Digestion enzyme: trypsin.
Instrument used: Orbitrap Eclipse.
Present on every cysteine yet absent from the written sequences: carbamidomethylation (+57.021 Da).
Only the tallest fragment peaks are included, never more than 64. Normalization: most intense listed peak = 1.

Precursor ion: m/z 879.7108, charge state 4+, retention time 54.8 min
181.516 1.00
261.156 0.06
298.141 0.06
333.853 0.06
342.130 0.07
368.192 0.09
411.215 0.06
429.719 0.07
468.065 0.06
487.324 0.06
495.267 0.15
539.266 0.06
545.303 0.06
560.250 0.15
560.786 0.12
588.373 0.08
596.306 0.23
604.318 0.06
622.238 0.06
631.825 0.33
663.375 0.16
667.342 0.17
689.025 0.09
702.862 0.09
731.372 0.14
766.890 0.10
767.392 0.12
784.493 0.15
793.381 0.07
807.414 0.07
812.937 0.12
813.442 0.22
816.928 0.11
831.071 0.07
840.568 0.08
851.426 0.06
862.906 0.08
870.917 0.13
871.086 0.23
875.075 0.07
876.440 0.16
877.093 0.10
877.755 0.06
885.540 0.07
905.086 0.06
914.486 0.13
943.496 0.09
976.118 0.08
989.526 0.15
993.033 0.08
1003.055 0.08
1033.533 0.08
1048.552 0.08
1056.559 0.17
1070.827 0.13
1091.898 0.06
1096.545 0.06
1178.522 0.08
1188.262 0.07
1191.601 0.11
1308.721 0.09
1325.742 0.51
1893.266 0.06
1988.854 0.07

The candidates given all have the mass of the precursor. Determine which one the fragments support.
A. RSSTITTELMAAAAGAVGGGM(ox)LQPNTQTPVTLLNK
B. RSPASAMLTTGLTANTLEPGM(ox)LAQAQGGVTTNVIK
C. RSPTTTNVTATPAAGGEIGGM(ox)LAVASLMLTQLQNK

Which one? A, RSSTITTELMAAAAGAVGGGM(ox)LQPNTQTPVTLLNK. Number of matched b and y ions: 21 for A, 0 for B and 1 for C.

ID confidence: 0.99
Explained peaks: y2 261.156, b8-H2O++ 429.719, y4 487.324, b9++ 495.267, b5 545.303, b10++ 560.786, y5 588.373, b11++ 596.306, b12++ 631.825, y12++ 663.375, b13++ 667.342, b14++ 702.862, b15++ 731.372, b16++ 766.890, b16++ isotope 767.392, y7 784.493, b17-H2O++ 807.414, b8 876.440, y8 885.540, y17++ 914.486, b9 989.526, y21++ 1056.559, b11 1191.601, y12-NH3 1308.721, y12 1325.742